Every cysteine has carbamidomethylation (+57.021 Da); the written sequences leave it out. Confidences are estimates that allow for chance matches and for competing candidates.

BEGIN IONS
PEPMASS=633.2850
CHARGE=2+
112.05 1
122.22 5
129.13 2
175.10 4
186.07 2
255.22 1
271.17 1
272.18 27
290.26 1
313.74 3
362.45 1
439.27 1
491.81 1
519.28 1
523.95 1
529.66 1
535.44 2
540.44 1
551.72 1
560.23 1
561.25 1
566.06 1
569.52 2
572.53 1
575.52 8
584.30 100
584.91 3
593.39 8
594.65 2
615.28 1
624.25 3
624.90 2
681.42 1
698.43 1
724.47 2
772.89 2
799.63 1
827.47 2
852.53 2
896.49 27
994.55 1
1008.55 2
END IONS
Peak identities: y1 (175.10), y2 (272.18), y5-H3PO4 2+ (313.74), prec-H3PO4 2+ (584.30), prec-H2O 2+ (624.25), b7 (698.43), y5 (724.47), b8 (827.47), b9-H3PO4 (896.49)
Hits:
* GGALQDRES[Phospho]PR 99%
Mods: phosphorylation on S9
Calculated mass: 1264.5561 Da
Precursor error: -0.5 ppm
Matched intensity: 72%
Cleavages seen: 5 of 10
Taxon: Homo sapiens
Precursor neutral mass: 1264.555 Da
Order taken from the database: G1-D6

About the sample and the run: Species of origin: Homo sapiens. Tissue sections lysed in Rapigest (FFPE after xylene/ethanol deparaffinisation, 90°C), reduced, alkylated, trypsin digested, spiked with SIL peptides, C18 desalted and Fe-NTA enriched on AssayMAP Bravo; PRM on Orbitrap Fusion Lumos. Sample conditions: material: formalin-fixed paraffin-embedded brain tissue; clinical group: glioblastoma multiforme. The peptides were measured on Orbitrap Fusion Lumos. Fragment masses are of low resolution, good to about 0.5 m/z.